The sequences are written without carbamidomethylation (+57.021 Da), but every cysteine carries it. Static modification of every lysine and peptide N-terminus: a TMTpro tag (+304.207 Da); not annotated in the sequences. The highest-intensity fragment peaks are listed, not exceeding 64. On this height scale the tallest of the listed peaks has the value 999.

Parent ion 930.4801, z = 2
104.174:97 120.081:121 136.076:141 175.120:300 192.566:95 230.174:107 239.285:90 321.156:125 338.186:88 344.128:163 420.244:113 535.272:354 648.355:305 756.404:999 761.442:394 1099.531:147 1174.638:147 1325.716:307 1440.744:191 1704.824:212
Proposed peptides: {"DDILPMDLGTFYR": 0.99}
Calculated monoisotopic mass: 1858.9460 Da
Error: -0.2 ppm
Explained intensity: 83%
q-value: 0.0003
Protein match: Autophagy-related protein 13 (Atg13, Q91YI1)
Assignments: 756.404 is y6, 761.442 is b4, 535.272 is b2, 1325.716 is y11, 648.355 is b3, 175.120 is y1, 1440.744 is y12, 344.128 is PMD internal, 1099.531 is y9, 136.076 is immonium Y, 321.156 is y2-17, 120.081 is immonium F, 420.244 is b1, 338.186 is y2

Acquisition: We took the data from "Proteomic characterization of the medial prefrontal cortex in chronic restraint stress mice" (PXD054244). The sample was sourced from Mus musculus. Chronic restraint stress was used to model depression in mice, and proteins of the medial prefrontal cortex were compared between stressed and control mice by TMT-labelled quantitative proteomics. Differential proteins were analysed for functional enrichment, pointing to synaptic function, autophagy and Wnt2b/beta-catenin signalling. Sample details: material: medial prefrontal cortex. Cleaved with trypsin. The instrument in this experiment was Orbitrap Fusion Lumos.